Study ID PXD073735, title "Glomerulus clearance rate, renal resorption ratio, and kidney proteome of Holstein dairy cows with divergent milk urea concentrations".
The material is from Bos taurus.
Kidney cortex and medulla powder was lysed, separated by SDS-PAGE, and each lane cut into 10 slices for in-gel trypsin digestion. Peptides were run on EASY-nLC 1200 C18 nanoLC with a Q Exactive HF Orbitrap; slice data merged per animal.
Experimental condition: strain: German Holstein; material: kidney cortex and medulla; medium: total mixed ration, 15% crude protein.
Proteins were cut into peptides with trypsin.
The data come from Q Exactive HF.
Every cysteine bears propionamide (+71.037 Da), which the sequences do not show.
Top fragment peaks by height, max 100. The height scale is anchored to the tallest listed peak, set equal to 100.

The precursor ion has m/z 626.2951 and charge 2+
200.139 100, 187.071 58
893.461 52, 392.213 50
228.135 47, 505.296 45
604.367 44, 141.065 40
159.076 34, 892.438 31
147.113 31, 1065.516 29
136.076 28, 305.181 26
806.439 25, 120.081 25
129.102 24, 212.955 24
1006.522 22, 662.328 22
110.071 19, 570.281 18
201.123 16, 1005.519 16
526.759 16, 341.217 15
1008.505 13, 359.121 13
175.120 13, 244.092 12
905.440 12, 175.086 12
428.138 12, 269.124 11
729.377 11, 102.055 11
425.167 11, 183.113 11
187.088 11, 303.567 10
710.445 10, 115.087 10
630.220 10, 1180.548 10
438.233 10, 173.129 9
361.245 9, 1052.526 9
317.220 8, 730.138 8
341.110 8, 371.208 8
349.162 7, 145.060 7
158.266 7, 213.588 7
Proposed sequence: ADGDSW[+15.9949]VLSGTK, 90%
Share of listed intensity explained: 47% | Backbone bonds with an ion: 10 of 11 | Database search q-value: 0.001 | Organism: Bos taurus | Order not fixed by the main ion series: G10-T11
Fragment matches: 129.102 [y1-H2O], 145.060 [internal SG], 147.113 [y1], 159.076 [a2], 173.129 [internal LS-CO], 183.113 [internal LS-H2O], 187.071 [b2], 201.123 [internal LS], 244.092 [b3], 305.181 [y3], 341.110 [b4-H2O], 359.121 [b4], 392.213 [y4], 428.138 [b5-H2O], 438.233 [y8-H2O^2], 505.296 [y5], 604.367 [y6], 630.220 [b6-H2O], 806.439 [y7], 893.461 [y8], 1008.505 [y9], 1065.516 [y10], 1180.548 [y11]